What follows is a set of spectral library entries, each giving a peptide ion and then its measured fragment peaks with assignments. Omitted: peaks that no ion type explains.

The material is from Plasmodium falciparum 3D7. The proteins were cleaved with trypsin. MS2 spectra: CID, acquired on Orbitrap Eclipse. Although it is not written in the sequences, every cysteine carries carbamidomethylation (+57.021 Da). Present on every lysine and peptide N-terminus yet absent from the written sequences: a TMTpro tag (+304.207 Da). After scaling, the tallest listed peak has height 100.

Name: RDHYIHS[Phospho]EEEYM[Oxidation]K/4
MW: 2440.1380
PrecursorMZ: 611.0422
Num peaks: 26
299.682 16 y2^2
381.214 31 y3^2
451.321 100 y1
534.358 16 y2-64
560.917 35 b10^3
561.251 42 b10^3 M+1
563.808 22 b6^2
595.043 15 prec-64^4
595.294 31 prec-64^4 M+1
595.545 17 prec-64^4 M+2
598.357 56 y2
662.841 12 b8-98^2
664.284 22 b12^3
664.618 34 b12^3 M+1
727.362 14 b9-98^2
727.863 15 b9-98^2 M+1
761.420 19 y3
776.350 11 b9^2
791.883 46 b10-98^2
792.385 49 b10-98^2 M+1
840.872 32 b10^2
841.373 37 b10^2 M+1
873.415 16 b11-98^2
873.916 21 b11-98^2 M+1
922.404 12 b11^2
922.905 15 b11^2 M+1
Posterior probability: 0.99

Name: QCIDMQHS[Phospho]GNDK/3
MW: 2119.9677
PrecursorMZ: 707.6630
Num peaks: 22
433.273 11 b1
451.320 52 y1
472.250 50 y6-98^2
521.238 36 y6^2
566.347 19 y2
601.799 36 y8-98^2
609.290 35 b7^2
643.801 43 b8-98^2
650.788 44 y8^2
692.789 12 b8^2
729.334 11 b10-98^2
737.412 39 y4
778.325 18 b10^2
786.847 23 b11-98^2
806.433 38 y5-98
821.416 100 b4
835.836 33 b11^2
904.410 23 y5
934.444 34 b5-18
943.493 15 y6-98
952.456 25 b5
1080.515 74 b6
Posterior probability: 0.99